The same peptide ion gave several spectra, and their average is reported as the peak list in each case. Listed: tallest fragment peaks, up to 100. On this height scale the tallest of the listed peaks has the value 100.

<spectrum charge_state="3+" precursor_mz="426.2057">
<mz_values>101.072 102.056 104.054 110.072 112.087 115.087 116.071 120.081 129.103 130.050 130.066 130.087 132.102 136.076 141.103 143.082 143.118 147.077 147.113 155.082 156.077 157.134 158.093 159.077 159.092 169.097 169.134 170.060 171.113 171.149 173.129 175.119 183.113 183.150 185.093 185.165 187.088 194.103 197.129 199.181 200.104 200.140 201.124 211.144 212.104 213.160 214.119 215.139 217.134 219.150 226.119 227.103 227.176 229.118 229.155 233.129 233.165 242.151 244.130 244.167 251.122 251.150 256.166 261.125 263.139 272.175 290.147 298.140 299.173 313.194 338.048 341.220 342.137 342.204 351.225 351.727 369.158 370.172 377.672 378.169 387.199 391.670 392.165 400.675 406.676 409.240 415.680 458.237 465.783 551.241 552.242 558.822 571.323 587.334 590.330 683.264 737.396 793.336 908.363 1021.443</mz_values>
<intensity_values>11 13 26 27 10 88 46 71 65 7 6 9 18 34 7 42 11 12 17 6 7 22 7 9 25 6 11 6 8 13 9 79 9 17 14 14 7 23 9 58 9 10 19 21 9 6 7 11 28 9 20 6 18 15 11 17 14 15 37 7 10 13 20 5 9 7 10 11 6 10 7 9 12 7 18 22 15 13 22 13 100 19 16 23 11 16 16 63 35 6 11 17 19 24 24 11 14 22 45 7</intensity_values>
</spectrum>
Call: AALIDC(+119.00)LAPDR
Probability correct: 99%
PTMs: cysteinylation on C6; Molecular formula: C52H89N15O18S2; Intensity explained: 29%; Bonds covered: 9 of 10; From protein: Outer membrane protein A (ompA, P0A910); Residues: 318-328
Ion assignments: immonium R-NH3 112.087, a2 115.087, b2 143.082, y1-NH3 158.093, y1 175.119, y3^2+ 194.103, b3 256.166, y2 290.147, LID internal 342.204, y3-NH3 370.172, y3 387.199, y4 458.237, y5 571.323, y6 793.336, y7 908.363, y8 1021.443

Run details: The sample under study is from Escherichia coli. Tandem mass spectra were obtained by HCD.